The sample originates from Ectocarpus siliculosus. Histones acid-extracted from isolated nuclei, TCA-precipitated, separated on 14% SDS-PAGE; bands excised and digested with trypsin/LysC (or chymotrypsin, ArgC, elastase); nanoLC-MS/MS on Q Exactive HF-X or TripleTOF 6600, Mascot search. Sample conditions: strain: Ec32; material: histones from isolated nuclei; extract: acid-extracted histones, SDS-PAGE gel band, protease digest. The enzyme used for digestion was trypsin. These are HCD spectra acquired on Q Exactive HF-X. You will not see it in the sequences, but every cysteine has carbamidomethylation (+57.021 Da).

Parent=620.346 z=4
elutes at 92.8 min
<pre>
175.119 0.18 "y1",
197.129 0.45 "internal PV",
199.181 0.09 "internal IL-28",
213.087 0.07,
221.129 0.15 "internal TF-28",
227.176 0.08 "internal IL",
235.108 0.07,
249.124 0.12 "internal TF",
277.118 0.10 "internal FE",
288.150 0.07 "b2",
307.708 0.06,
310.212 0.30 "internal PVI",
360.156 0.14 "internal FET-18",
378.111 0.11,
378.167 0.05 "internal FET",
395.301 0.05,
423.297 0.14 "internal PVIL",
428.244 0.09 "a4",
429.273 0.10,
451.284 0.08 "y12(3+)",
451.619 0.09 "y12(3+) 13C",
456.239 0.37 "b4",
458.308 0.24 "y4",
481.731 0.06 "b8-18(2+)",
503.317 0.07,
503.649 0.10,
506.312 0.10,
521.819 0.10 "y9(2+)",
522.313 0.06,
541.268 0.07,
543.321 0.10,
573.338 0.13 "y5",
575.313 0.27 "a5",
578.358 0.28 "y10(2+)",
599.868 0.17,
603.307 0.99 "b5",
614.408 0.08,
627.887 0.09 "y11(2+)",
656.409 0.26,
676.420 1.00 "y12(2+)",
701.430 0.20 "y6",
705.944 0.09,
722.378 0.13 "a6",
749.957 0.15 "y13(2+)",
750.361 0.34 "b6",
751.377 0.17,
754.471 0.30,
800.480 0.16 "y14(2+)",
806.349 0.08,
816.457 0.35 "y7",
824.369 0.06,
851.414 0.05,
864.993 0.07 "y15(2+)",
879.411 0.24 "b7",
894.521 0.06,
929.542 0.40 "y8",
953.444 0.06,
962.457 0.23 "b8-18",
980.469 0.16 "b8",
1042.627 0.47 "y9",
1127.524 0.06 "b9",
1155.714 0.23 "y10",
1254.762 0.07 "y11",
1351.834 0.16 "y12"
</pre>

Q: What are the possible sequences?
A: RMPAFFETFPVILIDKDGIIR [very strong]

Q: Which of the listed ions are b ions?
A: b2, b4, b5, b6, b7, b8 and b9.

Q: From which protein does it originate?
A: Photosystem II CP47 reaction center protein (psbB, D1J718), residues 359 to 379.

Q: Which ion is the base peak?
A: You are looking at y12(2+) at m/z 676.420, which corresponds to the last 12 residues (PVILIDKDGIIR), charge 2+.